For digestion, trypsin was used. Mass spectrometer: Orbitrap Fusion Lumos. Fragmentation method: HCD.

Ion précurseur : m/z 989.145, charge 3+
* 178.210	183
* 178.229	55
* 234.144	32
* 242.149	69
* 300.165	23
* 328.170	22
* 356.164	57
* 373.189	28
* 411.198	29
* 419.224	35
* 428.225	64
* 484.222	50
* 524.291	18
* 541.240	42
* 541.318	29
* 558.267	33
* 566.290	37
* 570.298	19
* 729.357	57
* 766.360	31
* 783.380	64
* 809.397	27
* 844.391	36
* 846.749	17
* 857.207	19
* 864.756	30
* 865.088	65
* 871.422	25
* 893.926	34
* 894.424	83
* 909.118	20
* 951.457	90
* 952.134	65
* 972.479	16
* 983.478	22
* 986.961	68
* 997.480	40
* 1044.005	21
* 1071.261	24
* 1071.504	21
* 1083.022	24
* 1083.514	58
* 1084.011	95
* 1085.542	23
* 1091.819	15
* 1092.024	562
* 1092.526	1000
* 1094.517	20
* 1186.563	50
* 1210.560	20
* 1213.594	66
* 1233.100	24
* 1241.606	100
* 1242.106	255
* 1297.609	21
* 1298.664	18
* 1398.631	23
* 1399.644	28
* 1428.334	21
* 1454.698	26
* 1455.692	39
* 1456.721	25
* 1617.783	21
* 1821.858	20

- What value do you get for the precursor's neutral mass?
  Neutral mass = 3 × (m/z − 1.00728) = 2964.413 Da.

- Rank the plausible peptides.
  {"[Gln->pyro-Glu]-QMLQGK[GG]PLADTMRPDTLQDYFGQSK": "99%"}

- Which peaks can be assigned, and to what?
  234.144 y2, 328.170 a3, 356.164 b3, 373.189 MLQ internal, 419.224 y4, 428.225 QGK[GG] internal, 484.222 b4, 541.240 b5, 566.290 y5, 729.357 y6, 766.360 b6-NH3, 783.380 b6, 844.391 y7, 893.926 y15²⁺, 951.457 y16²⁺, 952.134 y24³⁺, 983.478 precursor-NH3³⁺, 986.961 y17²⁺, 997.480 b17²⁺, 1083.022 y19-H2O²⁺, 1083.514 y19-NH3²⁺, 1084.011 y19-NH3²⁺ M+1, 1085.542 y9, 1092.024 y19²⁺, 1092.526 y19²⁺ M+1, 1186.563 y10, 1233.100 y21-NH3²⁺, 1241.606 y21²⁺, 1242.106 y21²⁺ M+1, 1398.631 y12, 1399.644 y12 M+1